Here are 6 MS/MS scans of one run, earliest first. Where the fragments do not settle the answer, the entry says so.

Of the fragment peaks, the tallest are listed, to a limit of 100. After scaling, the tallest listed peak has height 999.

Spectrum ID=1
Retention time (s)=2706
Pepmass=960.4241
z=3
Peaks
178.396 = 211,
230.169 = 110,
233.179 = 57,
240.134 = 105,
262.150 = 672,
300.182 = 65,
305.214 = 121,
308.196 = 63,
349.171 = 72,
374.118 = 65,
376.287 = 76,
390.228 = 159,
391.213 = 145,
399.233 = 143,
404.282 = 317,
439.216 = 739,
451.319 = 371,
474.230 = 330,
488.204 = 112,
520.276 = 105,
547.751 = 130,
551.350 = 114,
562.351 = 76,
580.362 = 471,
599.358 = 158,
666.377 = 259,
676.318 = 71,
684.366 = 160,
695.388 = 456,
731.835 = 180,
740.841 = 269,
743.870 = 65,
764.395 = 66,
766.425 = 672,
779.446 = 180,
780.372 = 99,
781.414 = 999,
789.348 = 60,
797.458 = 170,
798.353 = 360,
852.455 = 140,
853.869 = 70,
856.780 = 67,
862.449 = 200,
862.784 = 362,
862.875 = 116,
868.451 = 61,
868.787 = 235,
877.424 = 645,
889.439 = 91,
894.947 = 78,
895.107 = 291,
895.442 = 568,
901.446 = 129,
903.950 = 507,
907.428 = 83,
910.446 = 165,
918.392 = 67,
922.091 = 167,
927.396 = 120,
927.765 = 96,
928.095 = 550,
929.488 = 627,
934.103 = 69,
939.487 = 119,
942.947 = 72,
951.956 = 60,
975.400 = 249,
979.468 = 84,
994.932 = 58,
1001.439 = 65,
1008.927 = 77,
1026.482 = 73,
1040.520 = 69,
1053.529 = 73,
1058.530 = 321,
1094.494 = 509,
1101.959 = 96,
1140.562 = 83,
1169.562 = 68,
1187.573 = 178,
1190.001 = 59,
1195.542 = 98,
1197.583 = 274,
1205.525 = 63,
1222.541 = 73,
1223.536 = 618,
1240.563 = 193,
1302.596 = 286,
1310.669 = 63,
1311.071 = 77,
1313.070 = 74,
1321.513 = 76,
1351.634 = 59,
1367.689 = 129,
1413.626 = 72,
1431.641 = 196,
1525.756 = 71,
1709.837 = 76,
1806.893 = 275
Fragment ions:
y(2) +SR 262.150
y(4) +PD 474.230
y(6) +PI 684.366
y(7) +P 781.414
y(7)^2 391.213
y(8) +A 852.455
y(9) +S 939.487
y(10) +N 1053.529
y(11) +S 1140.562
y(12) +G 1197.583
y(13) +L 1310.669
y(14) +G 1367.689
y(16) +SA 1525.756
y(18) +PS 1709.837
y(19) +P 1806.893
y(19)^2 903.950
y(7)-17 764.395
y(19)-18^2 894.947
y(19)-17^2 895.442
b(3)-98^2 349.171
b(5)-98 975.400
b(5)-98^2 488.204
precursor-98^3 927.765
internal PPI 308.196
internal PPIPD 520.276
cleaved tag 305.214
Interpretation: [TMTpro]-S[Phospho]RS[Phospho]PT[Phospho]PPSSAGLGSNSAPPIPDSR, probability 0.95
Modified residues: a TMTpro tag on the N-terminus, phosphorylation on S1, phosphorylation on S3 and phosphorylation on T5; Monoisotopic mass: 2878.2625 Da; Backbone bonds with an ion: 14 of 23; From protein: Calcium homeostasis endoplasmic reticulum protein (CHERP, Q8IWX8); Observed mass: 2878.250 Da

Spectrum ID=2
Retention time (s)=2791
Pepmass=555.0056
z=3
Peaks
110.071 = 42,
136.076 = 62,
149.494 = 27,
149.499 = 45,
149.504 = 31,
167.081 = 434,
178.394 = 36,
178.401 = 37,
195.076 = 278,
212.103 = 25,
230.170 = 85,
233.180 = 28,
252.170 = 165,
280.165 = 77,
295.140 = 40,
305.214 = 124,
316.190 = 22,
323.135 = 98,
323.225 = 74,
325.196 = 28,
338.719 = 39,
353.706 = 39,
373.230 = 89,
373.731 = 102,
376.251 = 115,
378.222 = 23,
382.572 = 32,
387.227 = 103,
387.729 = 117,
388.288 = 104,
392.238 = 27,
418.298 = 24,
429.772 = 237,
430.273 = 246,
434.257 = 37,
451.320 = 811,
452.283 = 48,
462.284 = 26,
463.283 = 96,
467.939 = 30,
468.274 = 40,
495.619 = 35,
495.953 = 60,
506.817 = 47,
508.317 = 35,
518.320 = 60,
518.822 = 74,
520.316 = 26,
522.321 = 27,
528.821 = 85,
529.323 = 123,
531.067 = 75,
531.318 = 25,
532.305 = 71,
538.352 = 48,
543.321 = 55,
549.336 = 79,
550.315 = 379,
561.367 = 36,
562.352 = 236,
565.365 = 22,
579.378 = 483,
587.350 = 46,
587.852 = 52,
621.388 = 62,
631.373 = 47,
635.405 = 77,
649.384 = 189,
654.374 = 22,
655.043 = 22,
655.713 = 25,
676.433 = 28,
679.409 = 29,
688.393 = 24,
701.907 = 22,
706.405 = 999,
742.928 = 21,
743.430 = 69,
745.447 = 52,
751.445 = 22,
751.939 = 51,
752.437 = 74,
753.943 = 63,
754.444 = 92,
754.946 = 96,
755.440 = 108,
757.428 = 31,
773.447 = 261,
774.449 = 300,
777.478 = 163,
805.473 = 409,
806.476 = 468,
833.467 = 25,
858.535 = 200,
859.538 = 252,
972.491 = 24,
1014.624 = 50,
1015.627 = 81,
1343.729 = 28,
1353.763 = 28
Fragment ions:
y(1) +K[TMTpro] 451.320
y(2) +Q 579.378
y(3) +P 676.433
y(3)^2 338.719
y(4) +S[Dehydrated] 745.447
y(4)^2 373.230
y(5) +L 858.535
y(5)^2 429.772
y(7) +GV 1014.624
b(1) +[TMTpro]-A 376.251
b(2) +S 463.283
b(3) +S 550.315
b(4) +V 649.384
b(5) +G 706.405
b(6) +V 805.473
y(2)-18 561.367
y(2)-17 562.352
b(3)-18 532.305
b(4)-18 631.373
b(5)-18 688.393
a(3) 522.321
a(4) 621.388
a(6) 777.478
precursor-17^3 549.336
internal S[Dehydrated]P 167.081
internal LS[Dehydrated]P 280.165
internal S[Dehydrated]PQ 295.140
cleaved tag 305.214
y(5)^2 iso1 430.273
Interpretation: [TMTpro]-ASSVGVLS[Dehydrated]PQK[TMTpro], probability 0.90
Modified residues: a TMTpro tag on the N-terminus, dehydration on S8 and a TMTpro tag on K11; Monoisotopic mass: 1661.9962 Da; Backbone bonds with an ion: 10 of 10; From protein: HMG domain-containing protein 4 (HMGXB4, Q9UGU5); Observed mass: 1661.995 Da

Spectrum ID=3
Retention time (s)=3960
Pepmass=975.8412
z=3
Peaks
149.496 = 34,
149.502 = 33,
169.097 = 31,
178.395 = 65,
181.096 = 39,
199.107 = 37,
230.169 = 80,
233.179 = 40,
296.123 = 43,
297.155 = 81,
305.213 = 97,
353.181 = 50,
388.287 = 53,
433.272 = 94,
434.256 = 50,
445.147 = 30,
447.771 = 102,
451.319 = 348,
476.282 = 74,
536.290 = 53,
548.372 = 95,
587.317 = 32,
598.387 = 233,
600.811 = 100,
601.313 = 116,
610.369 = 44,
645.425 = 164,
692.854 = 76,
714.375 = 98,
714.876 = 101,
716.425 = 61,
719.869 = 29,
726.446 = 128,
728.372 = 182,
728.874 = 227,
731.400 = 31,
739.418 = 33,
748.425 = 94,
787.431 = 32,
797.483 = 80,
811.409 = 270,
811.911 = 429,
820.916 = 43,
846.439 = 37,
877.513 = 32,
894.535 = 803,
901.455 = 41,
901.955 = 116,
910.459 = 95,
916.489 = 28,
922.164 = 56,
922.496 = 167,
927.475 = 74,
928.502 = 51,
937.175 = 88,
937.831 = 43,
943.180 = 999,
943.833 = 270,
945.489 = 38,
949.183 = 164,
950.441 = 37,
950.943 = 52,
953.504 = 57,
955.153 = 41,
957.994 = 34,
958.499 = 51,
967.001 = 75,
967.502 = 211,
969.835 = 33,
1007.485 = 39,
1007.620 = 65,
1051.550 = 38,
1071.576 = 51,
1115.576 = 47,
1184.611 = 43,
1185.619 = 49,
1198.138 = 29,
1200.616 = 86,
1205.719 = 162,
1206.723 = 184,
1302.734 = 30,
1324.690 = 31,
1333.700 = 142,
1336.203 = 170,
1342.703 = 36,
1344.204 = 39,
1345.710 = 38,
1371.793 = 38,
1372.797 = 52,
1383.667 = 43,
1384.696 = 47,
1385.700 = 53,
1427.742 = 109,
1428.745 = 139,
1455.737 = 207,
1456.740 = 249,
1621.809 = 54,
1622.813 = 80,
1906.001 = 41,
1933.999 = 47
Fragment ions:
y(1) +K[TMTpro] 451.319
y(2) +F 598.387
y(3) +Q 726.446
y(4) +A 797.483
y(5) +P 894.535
y(5)^2 447.771
y(6) +L 1007.620
y(8) +PT 1205.719
y(14)^2 927.475
b(1) +[TMTpro]-E 434.256
b(4) +ASR 748.425
b(7) +PPE 1071.576
b(7)^2 536.290
b(8) +E 1200.616
b(8)^2 600.811
b(10) +PS 1384.696
b(10)^2 692.854
b(11) +A 1455.737
b(11)^2 728.372
y(5)-17 877.513
y(10)-98 1371.793
b(4)-17 731.400
b(13)-98 1621.809
b(13)-98^2 811.409
b(15)-98^2 910.459
b(15)-18^2 950.441
b(15)-17^2 950.943
b(16)-98^2 967.001
b(16)-17^2 1007.485
a(11) 1427.742
precursor-17^3 969.835
internal PAQ 297.155
internal PSAP 353.181
cleaved tag 305.213
b(8)^2 iso1 601.313
b(11)^2 iso1 728.874
b(13)-98^2 iso1 811.911
b(16)-98^2 iso1 967.502
y(8) iso1 1206.723
y(10)-98 iso1 1372.797
b(10) iso1 1385.700
a(11) iso1 1428.745
b(11) iso1 1456.740
b(13)-98 iso1 1622.813
Interpretation: [TMTpro]-EASRPPEEPSAPS[Phospho]PTLPAQFK[TMTpro] isolated at M+1, probability 0.99
Modified residues: a TMTpro tag on the N-terminus, phosphorylation on S13 and a TMTpro tag on K21; Monoisotopic mass: 2923.4978 Da; Backbone bonds with an ion: 13 of 20; From protein: Negative elongation factor A (NELFA, Q9H3P2); Observed mass: 2924.502 Da (M+1 peak)

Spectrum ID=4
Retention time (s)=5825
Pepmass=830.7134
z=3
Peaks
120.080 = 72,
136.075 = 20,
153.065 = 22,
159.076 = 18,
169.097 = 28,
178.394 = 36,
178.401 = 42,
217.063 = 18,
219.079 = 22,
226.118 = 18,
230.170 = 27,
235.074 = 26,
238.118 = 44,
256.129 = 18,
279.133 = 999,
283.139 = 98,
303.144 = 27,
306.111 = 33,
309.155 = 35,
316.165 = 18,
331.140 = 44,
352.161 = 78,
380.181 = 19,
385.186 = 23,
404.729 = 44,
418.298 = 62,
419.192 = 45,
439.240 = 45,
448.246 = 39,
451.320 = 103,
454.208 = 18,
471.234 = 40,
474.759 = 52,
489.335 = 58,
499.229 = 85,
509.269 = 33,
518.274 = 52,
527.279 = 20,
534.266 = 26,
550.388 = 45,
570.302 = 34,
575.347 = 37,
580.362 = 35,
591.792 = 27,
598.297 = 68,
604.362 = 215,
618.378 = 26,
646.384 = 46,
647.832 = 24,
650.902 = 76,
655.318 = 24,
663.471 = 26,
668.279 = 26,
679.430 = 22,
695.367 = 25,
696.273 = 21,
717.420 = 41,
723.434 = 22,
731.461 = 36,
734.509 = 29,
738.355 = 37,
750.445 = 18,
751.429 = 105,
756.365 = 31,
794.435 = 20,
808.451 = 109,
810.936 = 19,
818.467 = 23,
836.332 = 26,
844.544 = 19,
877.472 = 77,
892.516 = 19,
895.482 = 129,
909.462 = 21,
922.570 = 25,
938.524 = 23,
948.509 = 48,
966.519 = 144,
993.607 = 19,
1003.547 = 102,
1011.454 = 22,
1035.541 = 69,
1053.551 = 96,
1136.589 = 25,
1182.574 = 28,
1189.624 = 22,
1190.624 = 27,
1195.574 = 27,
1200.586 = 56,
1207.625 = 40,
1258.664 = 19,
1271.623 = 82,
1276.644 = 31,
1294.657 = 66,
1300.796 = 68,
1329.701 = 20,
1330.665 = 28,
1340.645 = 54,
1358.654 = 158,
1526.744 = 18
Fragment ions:
y(2) +PY 279.133
y(3) +T 380.181
b(1) +[TMTpro]-L 418.298
b(2) +A 489.335
b(3) +D 604.362
b(4) +F 751.429
b(5) +G 808.451
b(6) +S 895.482
b(7) +A 966.519
b(8) +S 1053.551
b(9) +M[Oxidation] 1200.586
b(10) +A 1271.623
b(11) +S 1358.654
b(13) +PA 1526.744
y(4)-18 419.192
b(6)-18 877.472
b(7)-18 948.509
b(8)-18 1035.541
b(9)-64 1136.589
b(9)-18 1182.574
b(10)-64 1207.625
b(11)-64 1294.657
b(11)-18 1340.645
a(4) 723.434
a(7) 938.524
a(11) 1330.665
internal SA 159.076
internal PA 169.097
internal SM[Oxidation]-18 217.063
internal M[Oxidation]A 219.079
internal SM[Oxidation] 235.074
internal ASP-18 238.118
internal ASP 256.129
internal PAN 283.139
internal ASM[Oxidation] 306.111
internal PANS[Phospho]FV 696.273
F immonium 120.080
Y immonium 136.075
Interpretation: [TMTpro]-LADFGSASM[Oxidation]ASPANS[Phospho]FVGTPY, probability 0.80; or [TMTpro]-LADFGSASM[Oxidation]ASPANSFVGT[Phospho]PY, probability 0.15
Observed mass: 2489.118 Da

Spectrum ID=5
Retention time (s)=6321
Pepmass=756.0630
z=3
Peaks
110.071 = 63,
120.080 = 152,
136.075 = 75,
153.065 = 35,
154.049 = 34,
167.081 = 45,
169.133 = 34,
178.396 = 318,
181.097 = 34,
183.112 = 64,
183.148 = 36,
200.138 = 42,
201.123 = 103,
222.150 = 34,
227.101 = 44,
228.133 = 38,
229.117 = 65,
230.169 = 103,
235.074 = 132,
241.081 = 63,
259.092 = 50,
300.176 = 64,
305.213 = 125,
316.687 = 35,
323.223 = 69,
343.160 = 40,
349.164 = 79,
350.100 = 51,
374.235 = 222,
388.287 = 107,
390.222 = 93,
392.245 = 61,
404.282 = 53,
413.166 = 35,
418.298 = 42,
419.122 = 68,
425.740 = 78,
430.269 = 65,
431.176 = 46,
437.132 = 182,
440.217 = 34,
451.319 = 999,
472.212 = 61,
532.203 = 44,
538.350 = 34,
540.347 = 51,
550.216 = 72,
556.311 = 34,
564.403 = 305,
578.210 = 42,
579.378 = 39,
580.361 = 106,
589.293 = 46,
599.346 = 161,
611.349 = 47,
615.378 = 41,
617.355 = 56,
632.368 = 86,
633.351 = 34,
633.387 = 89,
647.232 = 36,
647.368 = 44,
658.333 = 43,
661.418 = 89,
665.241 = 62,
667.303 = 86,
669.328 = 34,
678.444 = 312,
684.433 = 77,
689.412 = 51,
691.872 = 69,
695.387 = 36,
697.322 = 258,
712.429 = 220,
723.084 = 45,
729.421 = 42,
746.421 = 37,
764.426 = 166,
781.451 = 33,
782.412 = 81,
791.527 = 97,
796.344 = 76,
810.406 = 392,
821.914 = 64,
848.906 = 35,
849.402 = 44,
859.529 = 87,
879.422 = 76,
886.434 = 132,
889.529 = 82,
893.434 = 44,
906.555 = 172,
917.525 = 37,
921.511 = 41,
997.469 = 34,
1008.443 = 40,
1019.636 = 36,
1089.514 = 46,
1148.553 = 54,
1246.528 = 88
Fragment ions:
y(1) +K[TMTpro] 451.319
y(2) +L 564.403
y(3) +N 678.444
y(4) +L 791.527
y(5) +D 906.555
y(6) +I 1019.636
y(8)^2 +SD 611.349
b(1) +[TMTpro]-S[Phospho] 472.212
b(3) +PQ 697.322
b(4) +I 810.406
b(8) 1246.528
y(3)-17 661.418
y(5)-17 889.529
b(3)-98 599.346
b(4)-98 712.429
b(5)-18 879.422
b(8)-98 1148.553
a(3) 669.328
a(4) 782.412
internal DLN 343.160
internal M[Oxidation]SD 350.100
internal SDID 431.176
internal SM[Oxidation]SD 437.132
cleaved tag 305.213
Interpretation: [TMTpro]-S[Phospho]PQISM[Oxidation]SDIDLNLK[TMTpro] isolated at M+1, probability 0.99
Modified residues: a TMTpro tag on the N-terminus, phosphorylation on S1, oxidation on M6 and a TMTpro tag on K14; Monoisotopic mass: 2264.1620 Da; Backbone bonds with an ion: 10 of 13; From protein: Neuroblast differentiation-associated protein AHNAK (AHNAK, Q09666); Observed mass: 2265.167 Da (M+1 peak)

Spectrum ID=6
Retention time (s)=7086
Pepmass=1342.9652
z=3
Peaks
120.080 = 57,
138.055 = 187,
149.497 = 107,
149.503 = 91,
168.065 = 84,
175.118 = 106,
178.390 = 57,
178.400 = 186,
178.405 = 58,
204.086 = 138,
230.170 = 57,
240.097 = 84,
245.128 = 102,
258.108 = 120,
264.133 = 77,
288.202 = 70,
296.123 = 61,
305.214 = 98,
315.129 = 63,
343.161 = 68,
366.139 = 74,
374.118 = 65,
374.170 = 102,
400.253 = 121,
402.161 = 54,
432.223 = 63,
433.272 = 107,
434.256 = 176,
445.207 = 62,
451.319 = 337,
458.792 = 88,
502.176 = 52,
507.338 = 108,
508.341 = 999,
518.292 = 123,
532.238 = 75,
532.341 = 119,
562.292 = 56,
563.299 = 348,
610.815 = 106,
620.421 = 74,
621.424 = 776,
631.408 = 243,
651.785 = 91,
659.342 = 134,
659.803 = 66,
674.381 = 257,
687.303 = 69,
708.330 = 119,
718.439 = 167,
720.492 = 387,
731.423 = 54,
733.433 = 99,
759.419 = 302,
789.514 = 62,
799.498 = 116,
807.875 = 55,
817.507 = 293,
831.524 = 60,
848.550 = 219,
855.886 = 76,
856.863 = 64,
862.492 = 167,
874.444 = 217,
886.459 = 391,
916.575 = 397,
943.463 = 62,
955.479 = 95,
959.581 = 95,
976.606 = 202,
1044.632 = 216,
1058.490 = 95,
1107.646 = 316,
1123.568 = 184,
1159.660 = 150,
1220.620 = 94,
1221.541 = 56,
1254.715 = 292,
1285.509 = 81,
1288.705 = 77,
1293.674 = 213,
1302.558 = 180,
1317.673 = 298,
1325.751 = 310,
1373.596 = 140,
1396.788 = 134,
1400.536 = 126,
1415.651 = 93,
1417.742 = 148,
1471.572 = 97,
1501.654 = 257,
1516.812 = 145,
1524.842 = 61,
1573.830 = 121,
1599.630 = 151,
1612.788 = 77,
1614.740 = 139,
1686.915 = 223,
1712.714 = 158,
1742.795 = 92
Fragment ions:
y(1) +R 175.118
y(2) +I 288.202
y(4) +TE 518.292
y(6) +GV 674.381
y(8) +PD 886.459
y(11) +PAS[Phospho] 1221.541
y(12)^2 +P 659.803
y(13) +P 1415.651
y(13)^2 708.330
b(1) +[TMTpro]-Q 433.272
b(2) +V 532.341
b(3) +V 631.408
b(4) +S 718.439
b(5) +V 817.507
b(6) +V 916.575
b(7) +Q 1044.632
b(8) +D 1159.660
b(9) +E 1288.705
b(10) +E 1417.742
b(11) +V 1516.812
b(12) +G 1573.830
b(13) +L 1686.915
y(9)-98 955.479
y(11)-98 1123.568
y(11)-98^2 562.292
y(12)-98 1220.620
y(12)-98^2 610.815
y(13)-98 1317.673
y(13)-98^2 659.342
y(16)-98^2 855.886
b(5)-18 799.498
a(5) 789.514
internal VQD 343.161
internal DEE 374.118
internal PFE 374.170
internal PFEA 445.207
internal QDEE 502.176
internal PFEAS 532.238
F immonium 120.080
cleaved tag 305.214
Interpretation: [TMTpro]-QVVSVVQDEEVGLPFEASPES[Phospho]PPPAS[Phospho]PDGVTEIR isolated at M+1, probability 0.85
Modified residues: a TMTpro tag on the N-terminus, phosphorylation on S21 and phosphorylation on S26; Monoisotopic mass: 4024.8920 Da; Backbone bonds with an ion: 21 of 33; From protein: Protein Niban 2 (NIBAN2, Q96TA1); Observed mass: 4025.874 Da (M+1 peak)
Apparently also in the isolation window: [TMTpro]-EEPVDS[Phospho]DEDAQIQEMESGEQAAFMQQVIGK[TMTpro]/3 at m/z 1342.95, with y(1) 451.319, y(2) 508.341, b(2) 563.299, y(3) 621.424, y(4) 720.492, b(4) 759.419, y(5) 848.550, b(5) 874.444, y(6) 976.606, y(7) 1107.646, y(8) 1254.715, b(8) 1285.509, y(9) 1325.751, y(10) 1396.788, b(9) 1400.536, b(10) 1471.572, y(11) 1524.842, b(11) 1599.630, b(12) 1712.714

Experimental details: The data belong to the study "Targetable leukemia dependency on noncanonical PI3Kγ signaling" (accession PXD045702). Organism of origin: Homo sapiens. The sample: extract: phosphopeptide enrichment (Fe-NTA). Protease: trypsin. The instrument was Orbitrap Fusion Lumos, and the fragmentation method was HCD.